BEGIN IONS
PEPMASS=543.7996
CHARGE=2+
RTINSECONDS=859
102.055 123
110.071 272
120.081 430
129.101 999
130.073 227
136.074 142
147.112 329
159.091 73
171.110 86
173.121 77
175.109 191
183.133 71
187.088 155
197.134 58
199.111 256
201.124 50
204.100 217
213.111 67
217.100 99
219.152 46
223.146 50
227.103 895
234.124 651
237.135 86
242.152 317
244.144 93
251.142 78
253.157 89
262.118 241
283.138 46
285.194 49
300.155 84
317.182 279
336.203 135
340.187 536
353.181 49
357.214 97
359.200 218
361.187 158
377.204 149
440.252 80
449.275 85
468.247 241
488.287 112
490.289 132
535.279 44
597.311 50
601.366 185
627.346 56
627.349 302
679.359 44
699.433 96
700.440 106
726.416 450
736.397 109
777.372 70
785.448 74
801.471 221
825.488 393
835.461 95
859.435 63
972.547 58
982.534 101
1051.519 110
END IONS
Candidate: NFVVHITEK
Conf.: near certain, 99%
PTMs: none | Theoretical neutral mass: 1085.5869 Da | Explained intensity: 43% | Bond coverage: 7 of 8 | Measured neutral mass: 1085.585 Da | Stretches of unproven order: T7-E8
Peak labels:
129.101,y1-H2O+
234.124,a2+
726.416,y6+
120.081,imm F
825.488,y7+
147.112,y1+
110.071,imm H
262.118,b2+
359.200,y3-H2O+
361.187,b3+
377.204,y3+
336.203,int(VVH)
490.289,y4+
102.055,imm E
237.135,y4-NH3++
972.547,y8+
627.346,y5+
597.311,b5+
535.279,p-NH3++

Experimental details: Protease used: trypsin.